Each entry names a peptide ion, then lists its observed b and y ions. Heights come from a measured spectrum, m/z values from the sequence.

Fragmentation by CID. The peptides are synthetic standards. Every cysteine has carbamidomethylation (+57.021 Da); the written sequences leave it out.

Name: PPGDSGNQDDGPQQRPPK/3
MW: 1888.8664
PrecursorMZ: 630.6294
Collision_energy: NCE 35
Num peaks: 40
195.113 1 b2
244.166 2 y2
249.163 1 y4 2+
252.134 1 b3
313.193 1 y5 2+
341.218 9 y3
367.161 6 b4
377.222 1 y6 2+
425.748 8 y7 2+
454.193 100 b5
454.259 100 y8 2+
497.319 7 y4
511.215 2 b6
511.773 19 y9 2+
569.286 3 y10 2+
625.258 2 b7
625.378 2 y5
633.315 1 y11 2+
690.337 1 y12 2+
718.847 1 y13 2+
753.316 6 b8
753.437 6 y6
762.363 13 y14 2+
775.335 14 b15 2+
819.877 2 y15 2+
823.861 1 b16 2+
848.388 12 y16 2+
850.489 4 y7
868.343 15 b9
872.388 1 b17 2+
896.914 31 y17 2+
907.511 5 y8
983.370 34 b10
1022.538 2 y9
1040.392 2 b11
1137.444 1 b12
1137.565 1 y10
1265.503 1 b13
1265.623 1 y11
1436.688 1 y13

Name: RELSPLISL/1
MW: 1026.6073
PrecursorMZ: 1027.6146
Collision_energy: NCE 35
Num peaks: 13
286.151 3 b2
332.218 2 y3
399.235 11 b3
445.302 1 y4
486.267 34 b4
542.355 30 y5
583.320 10 b5
629.387 4 y6
696.404 33 b6
742.471 2 y7
809.488 72 b7
871.513 2 y8
896.520 100 b8

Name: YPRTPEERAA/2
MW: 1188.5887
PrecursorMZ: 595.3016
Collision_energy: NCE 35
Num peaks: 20
261.123 2 b2
308.166 1 b5 2+
317.193 10 y3
336.669 3 y6 2+
387.193 1 y7 2+
417.224 7 b3
437.209 6 b7 2+
446.236 61 y4
465.244 14 y8 2+
515.259 48 b8 2+
518.272 10 b4
550.778 100 b9 2+
575.278 1 y5
615.325 1 b5
672.331 15 y6
744.367 43 b6
773.379 13 y7
873.410 11 b7
929.480 1 y8
1029.511 6 b8

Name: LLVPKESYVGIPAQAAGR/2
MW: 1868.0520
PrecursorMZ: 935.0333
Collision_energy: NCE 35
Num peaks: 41
303.178 1 y3
326.244 1 b3
374.215 1 y4
423.297 1 b4
470.272 1 y10 2+
502.273 1 y5
515.303 1 b9 2+
551.392 1 b5
573.310 1 y6
595.320 1 y12 2+
600.355 1 b11 2+
648.882 1 b12 2+
659.841 1 y13 2+
670.363 48 y7
680.434 3 b6
684.400 1 b13 2+
723.889 2 y14 2+
748.430 1 b14 2+
767.466 2 b7
772.415 100 y15 2+
783.447 6 y8
819.467 1 b16 2+
821.949 15 y16 2+
840.469 30 y9
878.491 1 y17 2+
939.537 7 y10
1029.598 5 b9
1086.619 2 b10
1102.600 7 y11
1189.632 13 y12
1199.703 13 b11
1296.756 1 b12
1318.675 12 y13
1367.793 1 b13
1446.770 1 y14
1495.852 1 b14
1543.823 11 y15
1566.889 1 b15
1637.926 1 b16
1642.891 1 y16
1694.948 2 b17

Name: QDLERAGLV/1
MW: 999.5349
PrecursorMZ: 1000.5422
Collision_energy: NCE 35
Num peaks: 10
357.177 1 b3
486.219 1 b4
515.330 14 y5
642.321 4 b5
644.373 2 y6
713.358 1 b6
757.457 100 y7
770.379 1 b7
872.484 1 y8
883.463 13 b8

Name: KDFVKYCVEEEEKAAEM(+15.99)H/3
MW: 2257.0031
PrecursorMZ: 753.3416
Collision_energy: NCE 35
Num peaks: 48
244.129 13 b2
252.100 1 y4 2+
303.112 19 y2
351.666 9 y6 2+
391.198 8 b3
391.216 8 b6 2+
416.187 8 y7 2+
432.155 7 y3
480.708 5 y8 2+
490.266 27 b4
503.192 19 y4
520.765 2 b8 2+
545.229 17 y9 2+
574.229 37 y5
585.287 6 b9 2+
609.751 6 y10 2+
618.361 24 b5
649.808 4 b10 2+
659.285 8 y11 2+
702.324 33 y6
714.329 12 b11 2+
739.300 25 y12 2+
778.851 22 b12 2+
781.424 8 b6
820.832 69 y13 2+
831.367 16 y7
842.898 35 b13 2+
878.417 30 b14 2+
884.879 67 y14 2+
934.414 33 y15 2+
941.455 8 b7
960.409 14 y8
978.456 100 b16 2+
1007.948 74 y16 2+
1040.523 12 b8
1051.974 100 b17 2+
1065.461 86 y17 2+
1089.452 12 y9
1169.566 13 b9
1218.494 7 y10
1298.609 6 b10
1317.563 3 y11
1427.651 5 b11
1477.593 1 y12
1556.694 5 b12
1640.657 1 y13
1684.789 1 b13
1768.752 1 y14